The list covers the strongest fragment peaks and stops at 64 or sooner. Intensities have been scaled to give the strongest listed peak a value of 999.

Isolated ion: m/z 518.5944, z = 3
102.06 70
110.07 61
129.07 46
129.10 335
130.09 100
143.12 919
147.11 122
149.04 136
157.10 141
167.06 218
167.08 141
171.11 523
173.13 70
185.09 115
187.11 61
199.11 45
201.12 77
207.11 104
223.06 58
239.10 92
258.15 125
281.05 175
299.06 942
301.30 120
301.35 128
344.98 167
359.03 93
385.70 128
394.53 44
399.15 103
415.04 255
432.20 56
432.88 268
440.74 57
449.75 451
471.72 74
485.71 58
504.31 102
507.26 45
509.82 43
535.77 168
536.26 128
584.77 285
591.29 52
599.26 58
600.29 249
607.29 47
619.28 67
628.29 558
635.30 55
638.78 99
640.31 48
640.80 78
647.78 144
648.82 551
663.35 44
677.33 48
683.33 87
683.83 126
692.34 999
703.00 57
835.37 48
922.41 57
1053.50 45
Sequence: AVSPEGDERFYRK 0.99
PTMs: none; Formula: C68H104N20O22; Matched intensity: 54%; Bonds covered: 7 of 12; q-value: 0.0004; Measured neutral mass: 1552.761 Da; Order not shown by the fragments: A1-V2, E8-R12
Labelled peaks: 102.06 -> imm(E) | 129.10 -> y1-18 | 130.09 -> y1-17 | 143.12 -> a2 | 147.11 -> y1 | 157.10 -> int SP-28 | 167.08 -> int SP-18 | 171.11 -> b2 | 185.09 -> int SP | 187.11 -> int VS | 258.15 -> b3 | 399.15 -> int PEGD | 432.88 -> y10(3+) | 440.74 -> y6-18(2+) | 449.75 -> y6(2+) | 507.26 -> y7(2+) | 535.77 -> y8(2+) | 591.29 -> y9-18(2+) | 600.29 -> y9(2+) | 640.31 -> y10-17(2+) | 648.82 -> y10(2+) | 683.33 -> y11-18(2+) | 683.83 -> y11-17(2+) | 692.34 -> y11(2+) | 1053.50 -> y8-17

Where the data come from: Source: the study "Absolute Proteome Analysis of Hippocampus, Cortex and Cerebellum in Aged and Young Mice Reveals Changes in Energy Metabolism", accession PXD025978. In terms of species, the sample is from Mus musculus. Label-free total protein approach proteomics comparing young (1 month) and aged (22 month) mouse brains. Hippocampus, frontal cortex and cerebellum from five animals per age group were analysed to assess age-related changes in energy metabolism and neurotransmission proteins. Recorded for this sample: strain: C57BL/10J; extract: SDS lysate, MED FASP LysC and trypsin digest. The protease here was trypsin. Instrument used: Q Exactive HF. Fragmentation used: HCD.